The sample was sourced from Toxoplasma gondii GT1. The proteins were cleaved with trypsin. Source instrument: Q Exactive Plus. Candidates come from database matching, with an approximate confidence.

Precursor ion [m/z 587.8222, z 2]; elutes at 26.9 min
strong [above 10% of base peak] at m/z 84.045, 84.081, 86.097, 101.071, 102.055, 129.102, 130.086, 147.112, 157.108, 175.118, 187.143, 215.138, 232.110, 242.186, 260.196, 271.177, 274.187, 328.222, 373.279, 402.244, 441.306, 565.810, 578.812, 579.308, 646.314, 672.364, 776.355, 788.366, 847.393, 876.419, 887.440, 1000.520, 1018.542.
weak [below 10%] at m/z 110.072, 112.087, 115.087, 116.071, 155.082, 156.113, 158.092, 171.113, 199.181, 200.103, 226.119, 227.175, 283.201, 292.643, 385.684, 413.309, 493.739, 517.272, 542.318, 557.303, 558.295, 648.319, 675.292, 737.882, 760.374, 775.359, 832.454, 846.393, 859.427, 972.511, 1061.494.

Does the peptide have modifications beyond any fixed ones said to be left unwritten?
Yes, modified as follows: carbamidomethylation on C5.

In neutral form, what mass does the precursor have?
Take the m/z, subtract 1.00728, multiply what remains by 2, and you get 1173.630 Da.

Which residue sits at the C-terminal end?
R = arginine.

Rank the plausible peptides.
RGEAC(+57.02)TIVLR - very high, 99%

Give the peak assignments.
m/z 175.12: y1
m/z 832.45: y7
m/z 1018.54: y9
m/z 675.29: b6
m/z 788.37: b7
m/z 887.44: b8
m/z 1000.52: b9
m/z 157.11: y1-H2O
m/z 158.09: y1-NH3
m/z 271.18: y2-NH3
m/z 385.68: b7-H2O²⁺
m/z 760.37: a7
m/z 578.81: precursor-H2O²⁺
m/z 579.31: precursor-NH3²⁺
m/z 84.05: imm E-H2O
m/z 86.10: imm L/I
m/z 102.06: imm E
m/z 112.09: imm R-NH3
Likely also present: LKDPSTAAQAEEDVQR [z=3] - b2 242.19, y3 402.24, y4 517.27, y5 646.31, y6 775.36, y7 846.39